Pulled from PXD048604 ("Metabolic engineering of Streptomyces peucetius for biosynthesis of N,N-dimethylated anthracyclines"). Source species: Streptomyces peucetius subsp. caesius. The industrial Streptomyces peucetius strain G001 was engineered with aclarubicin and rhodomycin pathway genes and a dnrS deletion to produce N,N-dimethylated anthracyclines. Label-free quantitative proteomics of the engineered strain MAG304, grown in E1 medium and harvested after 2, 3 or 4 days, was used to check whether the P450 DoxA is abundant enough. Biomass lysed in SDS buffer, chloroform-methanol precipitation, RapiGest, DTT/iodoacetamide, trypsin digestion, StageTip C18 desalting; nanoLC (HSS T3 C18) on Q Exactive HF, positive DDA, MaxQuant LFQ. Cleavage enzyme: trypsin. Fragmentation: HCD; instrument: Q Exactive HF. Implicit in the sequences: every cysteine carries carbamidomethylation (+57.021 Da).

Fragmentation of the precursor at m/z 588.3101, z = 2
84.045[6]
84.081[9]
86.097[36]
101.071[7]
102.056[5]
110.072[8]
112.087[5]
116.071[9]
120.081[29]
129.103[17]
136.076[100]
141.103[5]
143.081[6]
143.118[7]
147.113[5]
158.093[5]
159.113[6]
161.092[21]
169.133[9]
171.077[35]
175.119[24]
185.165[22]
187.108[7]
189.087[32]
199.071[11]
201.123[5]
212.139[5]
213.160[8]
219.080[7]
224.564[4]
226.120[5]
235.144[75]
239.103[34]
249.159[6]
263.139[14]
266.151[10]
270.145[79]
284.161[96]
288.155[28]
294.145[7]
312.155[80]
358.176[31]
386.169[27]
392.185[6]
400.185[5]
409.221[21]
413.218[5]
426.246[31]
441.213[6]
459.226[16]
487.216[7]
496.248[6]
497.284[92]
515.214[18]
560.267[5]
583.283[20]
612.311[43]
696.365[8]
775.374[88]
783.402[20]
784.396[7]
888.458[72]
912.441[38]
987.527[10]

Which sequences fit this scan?
  TSVLYDAPGPR, almost certain, 99%

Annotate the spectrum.
86.097 -> Imm-L/I, 112.087 -> Imm-R-NH3, 136.076 -> Imm-Y, 158.093 -> y1-NH3, 159.113 -> internal SV-CO, 161.092 -> a2, 171.077 -> b2-H2O, 175.119 -> y1, 185.165 -> internal VL-CO, 187.108 -> internal SV, 189.087 -> b2, 213.160 -> internal VL, 226.120 -> internal APG, 270.145 -> b3-H2O, 288.155 -> b3, 392.185 -> internal LYD, 409.221 -> y4-NH3, 426.246 -> y4, 497.284 -> y5, 612.311 -> y6, 775.374 -> y7, 888.458 -> y8, 987.527 -> y9

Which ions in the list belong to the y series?
y1, y4, y5, y6, y7, y8 and y9.

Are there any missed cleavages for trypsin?
No site was missed.